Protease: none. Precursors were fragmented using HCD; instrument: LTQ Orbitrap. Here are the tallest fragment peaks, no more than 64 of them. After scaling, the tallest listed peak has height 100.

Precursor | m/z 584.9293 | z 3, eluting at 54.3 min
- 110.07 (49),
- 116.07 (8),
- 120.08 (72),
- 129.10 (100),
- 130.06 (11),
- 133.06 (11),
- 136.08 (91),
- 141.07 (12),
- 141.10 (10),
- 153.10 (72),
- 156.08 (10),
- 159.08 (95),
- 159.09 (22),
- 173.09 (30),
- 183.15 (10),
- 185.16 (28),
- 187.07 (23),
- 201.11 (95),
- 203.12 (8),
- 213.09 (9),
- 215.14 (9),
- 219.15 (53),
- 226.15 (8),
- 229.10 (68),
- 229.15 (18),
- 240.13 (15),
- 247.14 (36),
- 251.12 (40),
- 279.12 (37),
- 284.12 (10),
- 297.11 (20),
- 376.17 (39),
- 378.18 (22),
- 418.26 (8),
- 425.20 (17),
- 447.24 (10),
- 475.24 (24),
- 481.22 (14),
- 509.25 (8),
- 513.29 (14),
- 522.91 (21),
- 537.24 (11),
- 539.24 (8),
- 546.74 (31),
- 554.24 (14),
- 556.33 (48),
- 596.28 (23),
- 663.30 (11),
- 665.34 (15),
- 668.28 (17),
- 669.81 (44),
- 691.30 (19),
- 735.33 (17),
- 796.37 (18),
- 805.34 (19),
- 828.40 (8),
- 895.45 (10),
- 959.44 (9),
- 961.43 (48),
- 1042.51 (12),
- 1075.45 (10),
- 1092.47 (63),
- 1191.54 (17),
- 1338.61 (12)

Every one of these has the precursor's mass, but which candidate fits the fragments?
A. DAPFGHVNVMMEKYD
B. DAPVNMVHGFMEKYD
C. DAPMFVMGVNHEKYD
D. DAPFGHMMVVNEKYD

Option C, DAPMFVMGVNHEKYD.

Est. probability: 99%
Assigned peaks: Imm-H (110.07) | Imm-F (120.08) | Imm-Y (136.08) | a2 (159.08) | b2 (187.07) | internal PM-CO (201.11) | internal FV-CO (219.15) | internal PM (229.10) | internal FV (247.14) | internal MF-CO (251.12) | internal MF (279.12) | b3 (284.12) | y2 (297.11) | internal PMF (376.17) | internal MFV (378.18) | y3 (425.20) | internal PMFV (475.24) | y8++ (481.22) | internal NHEK (509.25) | y13+++ (522.91) | y9++ (546.74) | y4 (554.24) | y10++ (596.28) | internal PMFVMG (663.30) | y11++ (669.81) | y5 (691.30) | y12++ (735.33) | y6 (805.34) | y8 (961.43) | y9-NH3 (1075.45) | y9 (1092.47) | y10 (1191.54) | y11 (1338.61)